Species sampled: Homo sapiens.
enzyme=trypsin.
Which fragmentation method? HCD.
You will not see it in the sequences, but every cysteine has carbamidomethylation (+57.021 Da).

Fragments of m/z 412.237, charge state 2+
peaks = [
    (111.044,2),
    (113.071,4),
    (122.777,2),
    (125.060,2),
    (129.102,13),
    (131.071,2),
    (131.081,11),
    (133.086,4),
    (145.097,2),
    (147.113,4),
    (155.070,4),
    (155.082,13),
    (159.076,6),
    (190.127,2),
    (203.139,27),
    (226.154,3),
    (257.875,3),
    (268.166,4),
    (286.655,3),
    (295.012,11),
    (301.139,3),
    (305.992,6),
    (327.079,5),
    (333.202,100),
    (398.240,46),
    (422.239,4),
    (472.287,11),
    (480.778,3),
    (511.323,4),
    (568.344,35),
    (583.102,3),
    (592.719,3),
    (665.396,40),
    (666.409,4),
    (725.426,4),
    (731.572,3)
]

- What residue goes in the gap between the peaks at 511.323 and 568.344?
  The step is 57.021; glycine (G) has residue mass 57.021 and matches it.

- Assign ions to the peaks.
  147.11 [y1 +K], 398.24 [y4 +PGP], 511.32 [y5 +L], 568.34 [y6 +G], 665.40 [y7 +P], 333.20 [y7^2], 159.08 [b2 +GT], 129.10 [y1-H2O], 226.15 [y2-H2O], 131.08 [a2], 155.08 [internal PG], 268.17 [internal PGL], 422.24 [internal PGLPG]

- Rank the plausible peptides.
  GTPGLPGPK - 0.99